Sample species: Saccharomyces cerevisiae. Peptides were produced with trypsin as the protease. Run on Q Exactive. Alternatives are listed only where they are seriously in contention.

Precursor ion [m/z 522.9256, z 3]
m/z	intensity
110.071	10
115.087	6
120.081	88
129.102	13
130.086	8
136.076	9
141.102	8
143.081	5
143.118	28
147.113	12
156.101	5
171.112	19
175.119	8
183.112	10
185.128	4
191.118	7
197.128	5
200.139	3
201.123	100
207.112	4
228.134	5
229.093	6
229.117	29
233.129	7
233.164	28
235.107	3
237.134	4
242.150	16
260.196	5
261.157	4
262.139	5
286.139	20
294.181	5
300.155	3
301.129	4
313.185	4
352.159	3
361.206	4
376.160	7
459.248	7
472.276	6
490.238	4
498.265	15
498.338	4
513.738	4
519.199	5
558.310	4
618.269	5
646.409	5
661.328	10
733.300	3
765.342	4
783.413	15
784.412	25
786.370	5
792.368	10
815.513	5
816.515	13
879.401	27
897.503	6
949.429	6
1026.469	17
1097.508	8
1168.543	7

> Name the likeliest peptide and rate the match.
DLGIAAFSMYHVDK
Confidence: 0.99

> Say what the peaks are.
201.123 a2, 120.081 immonium F, 229.117 b2, 143.118 LG-CO internal, 879.401 y7, 286.139 b3, 171.112 LG internal, 1026.469 y8, 242.150 GIA internal, 498.265 y4, 129.102 y1-H2O, 147.113 y1, 661.328 y5, 110.071 immonium H, 792.368 y6, 136.076 immonium Y, 1097.508 y9, 130.086 y1-NH3, 1168.543 y10, 115.087 AA-CO internal, 143.081 AA internal, 262.139 y2, 519.199 SMYH internal, 361.206 y3, 301.129 YH internal, 185.128 IA internal, 207.112 FS-CO internal, 313.185 GIAA internal, 237.134 HV internal, 513.738 y8²⁺, 352.159 HVD internal, 235.107 FS internal

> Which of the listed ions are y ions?
y1, y2, y3, y4, y5, y6, y7, y8, y9 and y10.

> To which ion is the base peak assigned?
Ion: a2. m/z: 201.123. Corresponds to the first 2 residues (DL), charge 1+, minus CO.

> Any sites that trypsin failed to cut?
No missed cleavages.

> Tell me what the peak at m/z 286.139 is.
That peak, m/z 286.139, is b3: the first 3 residues (DLG), charge 1+.